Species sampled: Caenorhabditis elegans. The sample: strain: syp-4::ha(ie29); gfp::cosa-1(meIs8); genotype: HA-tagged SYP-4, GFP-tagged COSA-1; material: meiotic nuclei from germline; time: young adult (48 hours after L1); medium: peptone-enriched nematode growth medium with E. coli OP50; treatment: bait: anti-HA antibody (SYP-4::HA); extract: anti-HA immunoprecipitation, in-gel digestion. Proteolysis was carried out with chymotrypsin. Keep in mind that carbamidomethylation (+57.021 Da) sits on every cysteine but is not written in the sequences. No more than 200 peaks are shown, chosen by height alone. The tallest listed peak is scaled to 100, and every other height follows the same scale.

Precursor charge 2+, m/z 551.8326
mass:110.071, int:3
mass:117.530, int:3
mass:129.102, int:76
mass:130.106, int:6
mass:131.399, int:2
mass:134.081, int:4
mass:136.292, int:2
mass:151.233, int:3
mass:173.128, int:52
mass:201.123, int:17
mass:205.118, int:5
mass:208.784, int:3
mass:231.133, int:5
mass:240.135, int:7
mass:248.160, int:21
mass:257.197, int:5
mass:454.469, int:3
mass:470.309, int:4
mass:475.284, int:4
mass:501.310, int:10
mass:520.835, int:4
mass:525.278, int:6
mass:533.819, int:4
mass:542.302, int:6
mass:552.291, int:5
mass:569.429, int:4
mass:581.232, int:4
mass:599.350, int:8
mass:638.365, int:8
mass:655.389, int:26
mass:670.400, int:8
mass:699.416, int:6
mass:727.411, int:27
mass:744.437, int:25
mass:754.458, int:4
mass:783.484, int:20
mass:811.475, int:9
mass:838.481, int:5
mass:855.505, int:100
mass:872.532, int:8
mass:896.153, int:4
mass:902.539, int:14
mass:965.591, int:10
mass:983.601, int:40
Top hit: TVIREQKKT
Confidence in the match: 0.99
Modified residues: none; Chemical formula: C47H87N15O15; Monoisotopic mass: 1101.6506 Da; Mass error: +0.0 ppm; Explained intensity: 56%; Peptide ends: one end was not made by the enzyme
Fragment annotation: 248.160 is y2, 902.539 is y7, 501.310 is y8(2+), 201.123 is b2, 470.309 is b4, 599.350 is b5, 727.411 is b6, 855.505 is b7, 983.601 is b8, 231.133 is y2-17, 838.481 is b7-17, 965.591 is b8-18, 173.128 is a2, 699.416 is a6, 257.197 is int(KK), 542.302 is int(REQK)